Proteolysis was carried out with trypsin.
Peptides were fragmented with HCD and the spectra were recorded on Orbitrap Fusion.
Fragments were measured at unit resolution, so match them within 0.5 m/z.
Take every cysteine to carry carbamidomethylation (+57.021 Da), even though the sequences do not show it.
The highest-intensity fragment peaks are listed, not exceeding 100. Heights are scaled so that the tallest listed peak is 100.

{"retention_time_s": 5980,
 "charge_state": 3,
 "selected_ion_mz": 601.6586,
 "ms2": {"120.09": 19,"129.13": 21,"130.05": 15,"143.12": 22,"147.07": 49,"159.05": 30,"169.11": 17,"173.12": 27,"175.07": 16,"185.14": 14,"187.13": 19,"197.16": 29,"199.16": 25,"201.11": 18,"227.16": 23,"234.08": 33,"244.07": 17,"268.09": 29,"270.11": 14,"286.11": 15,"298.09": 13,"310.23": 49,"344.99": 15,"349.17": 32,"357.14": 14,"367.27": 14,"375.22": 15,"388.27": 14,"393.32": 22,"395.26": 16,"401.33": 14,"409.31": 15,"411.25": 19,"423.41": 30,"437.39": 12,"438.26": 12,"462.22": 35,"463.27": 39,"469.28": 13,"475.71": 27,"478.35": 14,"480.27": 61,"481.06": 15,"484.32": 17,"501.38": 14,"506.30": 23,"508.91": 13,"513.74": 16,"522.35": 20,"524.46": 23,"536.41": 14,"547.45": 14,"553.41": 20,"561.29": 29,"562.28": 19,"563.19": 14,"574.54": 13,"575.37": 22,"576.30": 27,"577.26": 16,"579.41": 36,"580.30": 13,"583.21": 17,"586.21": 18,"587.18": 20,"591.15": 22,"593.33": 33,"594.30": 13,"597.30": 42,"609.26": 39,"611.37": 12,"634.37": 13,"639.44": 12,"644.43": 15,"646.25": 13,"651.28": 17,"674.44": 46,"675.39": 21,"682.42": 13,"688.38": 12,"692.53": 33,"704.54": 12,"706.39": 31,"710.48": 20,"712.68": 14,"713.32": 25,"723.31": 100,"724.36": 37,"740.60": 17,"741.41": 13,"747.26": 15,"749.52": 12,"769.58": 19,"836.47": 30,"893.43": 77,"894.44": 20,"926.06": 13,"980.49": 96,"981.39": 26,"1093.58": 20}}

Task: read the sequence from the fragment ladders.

A neutral mass of 1801.954 Da follows from the precursor at m/z 601.6586 with charge 3+.

y series, C-terminal residue first, counted from water plus a proton (19.018):
y1 147.07: +128.05 = K/Q
y2 234.08: +87.01 = S
y3 349.17: +115.09 = D
y4 480.27: +131.10 = M
y5 609.26: +128.99 = E
y6 723.31: +114.05 = N
y7 836.47: +113.16 = L/I
y8 893.43: +56.96 = G
y9 980.49: +87.06 = S
y10 1093.58: +113.09 = L/I
Going from the last y ion to the whole peptide (MH+): 709.38 = a gap that this step does not resolve

b series (read from the N-terminus; start 1.007, a proton):
b 187.13: +186.12 = maybe W, or A + D, or E + G, or S + V; order not shown
b 597.30: +410.17 = a gap that this step does not resolve
b 710.48: +113.18 = L/I

Combined: [186.12 Da][410.17 Da]LLSGLNEMDS(K/Q). These steps give only the mass of each gap. Leu and Ile weigh the same, so both are written L.

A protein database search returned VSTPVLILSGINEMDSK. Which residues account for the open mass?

The gap of 186.12 is VS, calculated 186.100.
The gap of 410.17 is TPVL, calculated 410.253.
Its calculated mass is 1801.950 Da, and the precursor gives 1801.954.

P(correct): 99%
Assigned peaks: {"y(6)": 723.31, "y(9)": 980.49, "y(8)": 893.43, "y(4)": 480.27, "y(1)": 147.07, "b(6)": 597.30, "y(5)": 609.26, "y(6) isotope": 724.36, "y(4)-H2O": 462.22, "y(2)": 234.08, "y(3)": 349.17, "a(2)": 159.05, "y(7)": 836.47, "y(9) isotope": 981.39, "y(1)-H2O": 129.13, "y(10)": 1093.58, "y(8) isotope": 894.44, "b(7)": 710.48, "b(2)": 187.13, "b(2)-H2O": 169.11, "b(5) or b(10)^2+": 484.32, "y(10)^2+": 547.45, "b(3)-H2O": 270.11, "a(7)": 682.42}